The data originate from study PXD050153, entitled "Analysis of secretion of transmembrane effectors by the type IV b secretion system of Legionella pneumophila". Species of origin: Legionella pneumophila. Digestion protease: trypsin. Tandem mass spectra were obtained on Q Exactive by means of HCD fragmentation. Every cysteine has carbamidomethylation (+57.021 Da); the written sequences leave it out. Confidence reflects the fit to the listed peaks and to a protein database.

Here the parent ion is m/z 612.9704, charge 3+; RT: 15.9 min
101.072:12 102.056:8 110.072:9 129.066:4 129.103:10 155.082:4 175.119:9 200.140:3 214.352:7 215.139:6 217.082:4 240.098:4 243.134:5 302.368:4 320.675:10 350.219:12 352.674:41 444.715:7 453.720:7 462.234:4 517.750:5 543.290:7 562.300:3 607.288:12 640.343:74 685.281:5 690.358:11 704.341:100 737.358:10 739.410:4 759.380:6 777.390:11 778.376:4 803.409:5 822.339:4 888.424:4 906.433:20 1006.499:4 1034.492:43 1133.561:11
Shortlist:
1. LVHPDQSEQVPGM[Oxidation]VER (99%)
Calculated mass: 1835.8836 Da
Protein's organism: Legionella pneumophila
Precursor neutral mass: 1835.889 Da
Annotation:
* 175.119 = y1
* 607.288 = y5
* 704.341 = y6
* 352.674 = y6²⁺
* 803.409 = y7
* 350.219 = b3
* 562.300 = b5
* 690.358 = b6
* 777.390 = b7
* 906.433 = b8
* 453.720 = b8²⁺
* 1034.492 = b9
* 517.750 = b9²⁺
* 1133.561 = b10
* 543.290 = y5-CH4SO
* 640.343 = y6-CH4SO
* 320.675 = y6-CH4SO²⁺
* 739.410 = y7-CH4SO
* 759.380 = b7-H2O
* 888.424 = b8-H2O
* 444.715 = b8-H2O²⁺
* 1006.499 = a9
* 155.082 = int(PG)
* 217.082 = int(SE)
* 685.281 = int(PDQSEQ)
* 101.072 = imm. Q
* 102.056 = imm. E
* 110.072 = imm. H